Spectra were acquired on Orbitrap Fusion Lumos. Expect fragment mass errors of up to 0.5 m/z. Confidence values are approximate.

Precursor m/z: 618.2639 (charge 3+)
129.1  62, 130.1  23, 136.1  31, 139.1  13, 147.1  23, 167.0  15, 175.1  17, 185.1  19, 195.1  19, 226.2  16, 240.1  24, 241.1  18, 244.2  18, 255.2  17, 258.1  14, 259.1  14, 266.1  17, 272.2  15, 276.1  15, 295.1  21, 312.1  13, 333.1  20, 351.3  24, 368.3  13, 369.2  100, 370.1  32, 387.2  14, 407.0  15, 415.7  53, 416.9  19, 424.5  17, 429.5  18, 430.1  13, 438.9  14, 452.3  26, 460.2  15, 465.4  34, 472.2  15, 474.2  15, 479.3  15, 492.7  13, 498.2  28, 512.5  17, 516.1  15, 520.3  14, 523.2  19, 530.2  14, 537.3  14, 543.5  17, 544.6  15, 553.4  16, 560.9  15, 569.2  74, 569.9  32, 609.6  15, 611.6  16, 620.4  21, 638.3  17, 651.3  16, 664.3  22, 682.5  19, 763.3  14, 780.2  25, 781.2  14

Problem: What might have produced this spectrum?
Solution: EKEEPPS[+79.9663]PVETT[+79.9663]PPR
Estimated confidence: 90%
Competing matches: EKEEPPS[+79.9663]PVET[+79.9663]TPPR (5%)
The site of the modification is ambiguous.

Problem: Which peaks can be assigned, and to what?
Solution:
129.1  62 ?, 130.1  23 ?, 136.1  31 ?, 139.1  13 ?, 147.1  23 ?, 167.0  15 ?, 175.1  17 y1, 185.1  19 ?, 195.1  19 ?, 226.2  16 ?, 240.1  24 b2-H2O, 241.1  18 ?, 244.2  18 ?, 255.2  17 ?, 258.1  14 b2, 259.1  14 ?, 266.1  17 ?, 272.2  15 y2, 276.1  15 ?, 295.1  21 ?, 312.1  13 ?, 333.1  20 ?, 351.3  24 y3-H2O, 368.3  13 ?, 369.2  100 y3, 370.1  32 y3 iso1, 387.2  14 b3, 407.0  15 ?, 415.7  53 ?, 416.9  19 ?, 424.5  17 ?, 429.5  18 ?, 430.1  13 ?, 438.9  14 ?, 452.3  26 y4-H3PO4, 460.2  15 ?, 465.4  34 ?, 472.2  15 ?, 474.2  15 ?, 479.3  15 ?, 492.7  13 ?, 498.2  28 ?, 512.5  17 ?, 516.1  15 b4, 520.3  14 ?, 523.2  19 ?, 530.2  14 ?, 537.3  14 b9++, 543.5  17 ?, 544.6  15 ?, 553.4  16 y5-H3PO4, 560.9  15 ?, 569.2  74 ?, 569.9  32 ?, 609.6  15 ?, 611.6  16 ?, 620.4  21 ?, 638.3  17 ?, 651.3  16 y5, 664.3  22 ?, 682.5  19 ?, 763.3  14 ?, 780.2  25 y6, 781.2  14 y6 iso1